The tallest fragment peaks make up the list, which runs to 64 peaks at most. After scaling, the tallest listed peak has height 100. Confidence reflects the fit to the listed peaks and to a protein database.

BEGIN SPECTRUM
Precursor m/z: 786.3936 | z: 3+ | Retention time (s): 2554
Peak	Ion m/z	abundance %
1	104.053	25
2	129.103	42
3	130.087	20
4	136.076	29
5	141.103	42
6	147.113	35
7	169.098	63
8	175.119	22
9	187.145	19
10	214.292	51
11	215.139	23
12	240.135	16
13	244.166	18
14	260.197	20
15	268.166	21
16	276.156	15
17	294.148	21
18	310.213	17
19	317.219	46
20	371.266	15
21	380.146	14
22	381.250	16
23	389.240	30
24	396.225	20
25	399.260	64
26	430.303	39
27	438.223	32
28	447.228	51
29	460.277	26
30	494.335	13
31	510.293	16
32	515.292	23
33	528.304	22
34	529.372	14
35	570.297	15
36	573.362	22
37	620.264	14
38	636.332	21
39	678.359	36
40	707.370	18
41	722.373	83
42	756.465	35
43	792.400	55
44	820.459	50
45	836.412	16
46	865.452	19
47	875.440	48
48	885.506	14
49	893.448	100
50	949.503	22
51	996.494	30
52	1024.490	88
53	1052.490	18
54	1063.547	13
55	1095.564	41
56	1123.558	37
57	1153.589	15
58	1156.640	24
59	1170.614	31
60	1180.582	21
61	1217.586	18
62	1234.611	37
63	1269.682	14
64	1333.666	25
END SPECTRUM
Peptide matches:
- RLTGSYNTMVGNNEGSM(+15.99)VLGLK	high, 90%
- RLTGSYNTMVGNNEGSM(+15.99)VLGIK	very low, 5%
Mods: oxidation on M17
Calculated mass: 2356.1515 Da
Intensity explained: 59%
Backbone bonds with an ion: 15 of 21
Residues the ladder does not order: R1-S5, G15-M17
Peak identities (first sequence): 104.053 is immonium M | 129.103 is y1-H2O+ | 130.087 is y1-NH3+ | 136.076 is immonium Y | 147.113 is y1+ | 187.145 is int LT-CO | 215.139 is int LT | 260.197 is y2+ | 317.219 is y3+ | 430.303 is y4+ | 438.223 is b8-H2O++ | 447.228 is b8++ | 515.292 is b5+ | 529.372 is y5+ | 678.359 is b6+ | 756.465 is y8-CH4SO+ | 792.400 is b7+ | 820.459 is y8+ | 865.452 is a8+ | 875.440 is b8-H2O+ | 885.506 is y9-CH4SO+ | 893.448 is b8+ | 949.503 is y9+ | 996.494 is a9+ | 1024.490 is b9+ | 1063.547 is y10+ | 1095.564 is a10+ | 1123.558 is b10+ | 1170.614 is y12-CH4SO+ | 1180.582 is b11+ | 1217.586 is y12-NH3+ | 1234.611 is y12+ | 1269.682 is y13-CH4SO+

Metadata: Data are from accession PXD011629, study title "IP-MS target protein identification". Sample conditions: material: SDS-PAGE gel band of immunoprecipitate; treatment: immunoprecipitation with monoclonal antibody; extract: antibody pull-down, in-gel digest. Protease: trypsin. The fragmentation method was HCD.